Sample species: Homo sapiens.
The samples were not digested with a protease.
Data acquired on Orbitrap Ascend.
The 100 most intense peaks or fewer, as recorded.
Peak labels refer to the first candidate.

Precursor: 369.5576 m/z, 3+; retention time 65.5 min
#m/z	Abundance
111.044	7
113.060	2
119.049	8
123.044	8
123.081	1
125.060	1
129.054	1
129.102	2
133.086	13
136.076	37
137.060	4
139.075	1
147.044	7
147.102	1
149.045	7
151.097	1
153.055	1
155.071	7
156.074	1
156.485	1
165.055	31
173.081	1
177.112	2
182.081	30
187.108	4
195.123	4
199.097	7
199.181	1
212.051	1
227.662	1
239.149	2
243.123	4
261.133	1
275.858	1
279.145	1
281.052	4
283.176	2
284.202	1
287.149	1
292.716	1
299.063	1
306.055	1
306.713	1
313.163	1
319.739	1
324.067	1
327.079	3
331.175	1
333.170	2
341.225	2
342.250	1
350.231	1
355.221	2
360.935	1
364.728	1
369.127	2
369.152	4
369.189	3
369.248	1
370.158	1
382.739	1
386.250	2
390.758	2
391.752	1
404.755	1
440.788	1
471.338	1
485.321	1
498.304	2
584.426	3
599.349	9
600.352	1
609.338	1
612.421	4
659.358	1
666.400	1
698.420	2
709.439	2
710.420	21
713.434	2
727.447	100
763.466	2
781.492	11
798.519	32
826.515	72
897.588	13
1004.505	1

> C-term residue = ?
Tyrosine, i.e. Y.

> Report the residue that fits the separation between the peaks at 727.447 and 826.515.
Gap of 99.068 observed, consistent with residue mass 99.068 for valine (V).

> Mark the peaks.
182.08: y1 +Y | 386.25: b3 +KTR | 612.42: b5 +II | 306.71: b5²⁺ | 727.45: b6 +D | 826.52: b7 +V | 709.44: b6-H2O | 710.42: b6-NH3 | 355.22: b6-H2O²⁺ | 404.76: b7-H2O²⁺ | 584.43: a5 | 798.52: a7 | 498.30: internal-RIID | 136.08: imm(Y)

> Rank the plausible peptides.
KTRIIDVVY, very strong

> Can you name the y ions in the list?
y1.

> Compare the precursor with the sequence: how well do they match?
theoretical_mz=369.5571; error=+1.3 ppm.

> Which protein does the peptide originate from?
Small ribosomal subunit protein eS8 (RPS8, P62241), residues 75 to 83.